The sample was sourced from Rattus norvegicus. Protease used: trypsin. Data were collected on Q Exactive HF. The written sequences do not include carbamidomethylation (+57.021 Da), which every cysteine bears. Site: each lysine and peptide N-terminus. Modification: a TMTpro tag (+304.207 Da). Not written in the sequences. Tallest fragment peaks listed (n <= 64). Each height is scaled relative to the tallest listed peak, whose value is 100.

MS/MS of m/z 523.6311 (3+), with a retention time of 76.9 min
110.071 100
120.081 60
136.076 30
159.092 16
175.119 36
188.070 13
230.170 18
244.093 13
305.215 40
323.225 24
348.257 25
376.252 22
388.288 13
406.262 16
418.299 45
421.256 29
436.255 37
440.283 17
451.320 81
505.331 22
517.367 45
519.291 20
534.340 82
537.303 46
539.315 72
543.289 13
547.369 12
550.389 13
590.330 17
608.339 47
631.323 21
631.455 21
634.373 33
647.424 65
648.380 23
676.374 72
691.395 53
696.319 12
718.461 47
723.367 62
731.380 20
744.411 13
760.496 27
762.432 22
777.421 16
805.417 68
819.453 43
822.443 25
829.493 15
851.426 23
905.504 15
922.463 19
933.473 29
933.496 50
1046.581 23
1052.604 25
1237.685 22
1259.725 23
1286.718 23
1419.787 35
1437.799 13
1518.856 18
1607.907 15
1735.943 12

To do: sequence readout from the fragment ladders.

The neutral mass is 1567.871 Da for the 3+ precursor at m/z 523.6311.

y series from the C-terminal end, starting value H2O + H+ (19.018):
y1 175.119: +156.101 = R
y3 421.256: +246.137 = a gap that fits F + V (order open)
y4 534.340: +113.084 = L/I
y5 647.424: +113.084 = L/I
y6 718.461: +71.037 = A
Between the last y ion and the whole peptide (MH+): 850.42 = a gap, not read here

The b ions, taken from the N-terminus, build up from a proton (1.007):
b1 436.255: +435.248 = M with the terminal +304.21
b2 537.303: +101.048 = T
b3 608.339: +71.036 = A
b4 723.367: +115.028 = D
b5 851.426: +128.059 = Q
b6 922.463: +71.037 = A

Sequence with mass gaps: MTADQALL[246.137 Da]R. L is written for L/I.

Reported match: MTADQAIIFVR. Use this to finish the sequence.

The gap of 246.137 is FV, calculated 246.137.
Its calculated mass is 1567.872 Da, and the precursor gives 1567.871.

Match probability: 0.99
Ion assignments: 120.081 F immonium | 175.119 y1 | 305.215 intact tag | 421.256 y3 | 436.255 b1 | 519.291 b2-18 | 534.340 y4 | 537.303 b2 | 590.330 b3-18 | 608.339 b3 | 647.424 y5 | 718.461 y6 | 723.367 b4 | 829.493 y7-17 | 851.426 b5 | 922.463 b6